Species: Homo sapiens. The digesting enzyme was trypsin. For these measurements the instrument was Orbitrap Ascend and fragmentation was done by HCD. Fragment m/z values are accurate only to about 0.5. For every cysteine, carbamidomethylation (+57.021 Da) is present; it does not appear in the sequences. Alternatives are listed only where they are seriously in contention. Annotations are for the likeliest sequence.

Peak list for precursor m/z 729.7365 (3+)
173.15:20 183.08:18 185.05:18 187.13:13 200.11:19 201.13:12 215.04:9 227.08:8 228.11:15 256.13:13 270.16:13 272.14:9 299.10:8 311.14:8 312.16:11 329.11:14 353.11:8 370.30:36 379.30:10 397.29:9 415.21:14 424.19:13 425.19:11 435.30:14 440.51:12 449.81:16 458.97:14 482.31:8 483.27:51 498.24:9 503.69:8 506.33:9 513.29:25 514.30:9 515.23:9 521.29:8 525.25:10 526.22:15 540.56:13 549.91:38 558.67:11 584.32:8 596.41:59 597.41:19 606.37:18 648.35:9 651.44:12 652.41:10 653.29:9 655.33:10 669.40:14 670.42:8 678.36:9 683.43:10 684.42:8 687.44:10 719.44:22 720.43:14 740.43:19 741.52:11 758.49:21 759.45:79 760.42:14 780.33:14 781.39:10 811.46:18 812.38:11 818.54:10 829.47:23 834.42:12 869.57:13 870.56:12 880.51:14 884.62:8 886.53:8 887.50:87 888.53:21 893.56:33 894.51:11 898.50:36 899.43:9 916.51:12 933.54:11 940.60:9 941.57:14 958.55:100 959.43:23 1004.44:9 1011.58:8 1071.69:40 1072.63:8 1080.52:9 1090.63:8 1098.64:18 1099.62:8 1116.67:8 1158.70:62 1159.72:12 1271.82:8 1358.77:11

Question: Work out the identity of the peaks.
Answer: 185.05 (y1) | 228.11 (b2) | 256.13 (y2) | 311.14 (b3-H2O) | 312.16 (b3-NH3) | 329.11 (b3) | 353.11 (y3-NH3) | 370.30 (y3) | 449.81 (b10-H2O^2) | 458.97 (b10^2) | 483.27 (y4) | 506.33 (b11-H2O^2) | 549.91 (b12-H2O^2) | 596.41 (y5) | 597.41 (y5 M+1) | 606.37 (b13-H2O^2) | 669.40 (b7-H2O) | 687.44 (b7) | 740.43 (b8-H2O) | 741.52 (b8-H2O M+1) | 758.49 (b8) | 759.45 (y6) | 760.42 (y6 M+1) | 811.46 (b9-H2O) | 812.38 (b9-H2O M+1) | 829.47 (b9) | 887.50 (y7) | 888.53 (y7 M+1) | 898.50 (b10-H2O) | 899.43 (b10-H2O M+1) | 916.51 (b10) | 941.57 (y8-NH3) | 958.55 (y8) | 959.43 (y8 M+1) | 1011.58 (b11-H2O) | 1071.69 (y9) | 1072.63 (y9 M+1) | 1098.64 (b12-H2O) | 1116.67 (b12) | 1158.70 (y10) | 1159.72 (y10 M+1) | 1271.82 (y11) | 1358.77 (y12)

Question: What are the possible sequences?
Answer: QVTITGSAASISLAQYLINAR(+10)
P(correct): 0.99

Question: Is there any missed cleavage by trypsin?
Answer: Zero.

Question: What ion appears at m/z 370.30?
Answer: That peak, m/z 370.30, is y3: the last 3 residues (NAR), charge 1+.